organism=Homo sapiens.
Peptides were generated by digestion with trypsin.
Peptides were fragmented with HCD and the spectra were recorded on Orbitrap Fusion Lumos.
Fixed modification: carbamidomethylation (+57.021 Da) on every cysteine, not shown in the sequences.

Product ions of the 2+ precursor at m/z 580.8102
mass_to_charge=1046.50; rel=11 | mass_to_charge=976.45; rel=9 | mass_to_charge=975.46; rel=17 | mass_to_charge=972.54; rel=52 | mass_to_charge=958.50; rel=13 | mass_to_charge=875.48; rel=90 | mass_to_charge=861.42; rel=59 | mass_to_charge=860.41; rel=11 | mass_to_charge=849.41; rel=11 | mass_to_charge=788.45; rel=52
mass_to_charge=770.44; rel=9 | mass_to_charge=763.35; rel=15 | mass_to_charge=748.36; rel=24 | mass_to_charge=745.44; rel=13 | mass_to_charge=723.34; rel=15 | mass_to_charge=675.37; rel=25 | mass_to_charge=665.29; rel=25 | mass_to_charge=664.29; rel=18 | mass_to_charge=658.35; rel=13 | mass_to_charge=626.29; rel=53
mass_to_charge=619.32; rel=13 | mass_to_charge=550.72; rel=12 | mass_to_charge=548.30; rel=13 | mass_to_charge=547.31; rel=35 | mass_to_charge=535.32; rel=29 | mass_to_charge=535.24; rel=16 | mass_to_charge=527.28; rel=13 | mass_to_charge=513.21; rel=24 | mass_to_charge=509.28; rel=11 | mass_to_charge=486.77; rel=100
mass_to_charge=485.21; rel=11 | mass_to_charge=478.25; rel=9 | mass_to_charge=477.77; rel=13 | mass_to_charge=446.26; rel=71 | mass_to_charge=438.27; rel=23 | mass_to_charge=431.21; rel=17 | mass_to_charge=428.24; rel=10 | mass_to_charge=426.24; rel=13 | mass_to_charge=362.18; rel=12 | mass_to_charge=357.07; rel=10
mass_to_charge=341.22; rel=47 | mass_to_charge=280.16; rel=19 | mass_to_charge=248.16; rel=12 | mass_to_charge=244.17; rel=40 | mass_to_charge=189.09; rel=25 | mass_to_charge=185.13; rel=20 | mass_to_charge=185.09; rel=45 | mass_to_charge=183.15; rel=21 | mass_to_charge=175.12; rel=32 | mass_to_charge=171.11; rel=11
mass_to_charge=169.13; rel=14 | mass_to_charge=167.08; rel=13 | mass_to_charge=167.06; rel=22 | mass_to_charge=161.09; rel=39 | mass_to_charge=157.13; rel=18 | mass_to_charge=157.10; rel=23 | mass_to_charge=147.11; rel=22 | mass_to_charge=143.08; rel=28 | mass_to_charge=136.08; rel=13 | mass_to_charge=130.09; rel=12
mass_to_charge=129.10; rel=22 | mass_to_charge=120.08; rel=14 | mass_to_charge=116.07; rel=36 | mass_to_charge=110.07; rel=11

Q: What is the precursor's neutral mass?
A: Take the m/z, subtract 1.00728, multiply what remains by 2, and you get 1159.606 Da.

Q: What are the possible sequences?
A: STPSLQTPTTK, near certain, 99%

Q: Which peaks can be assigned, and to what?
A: y9++ = 486.77, y8 = 875.48, y4 = 446.26, y7 = 788.45, y9 = 972.54, a2 = 161.09, y5 = 547.31, y6 = 675.37, b2 = 189.09, y1 = 147.11, y1-H2O = 129.10, y9-H2O++ = 477.77, y6-NH3 = 658.35, internal-PSLQT = 527.28, internal-PSLQ = 426.24, y1-NH3 = 130.09, y2 = 248.16, y7-H2O = 770.44, y9-NH3++ = 478.25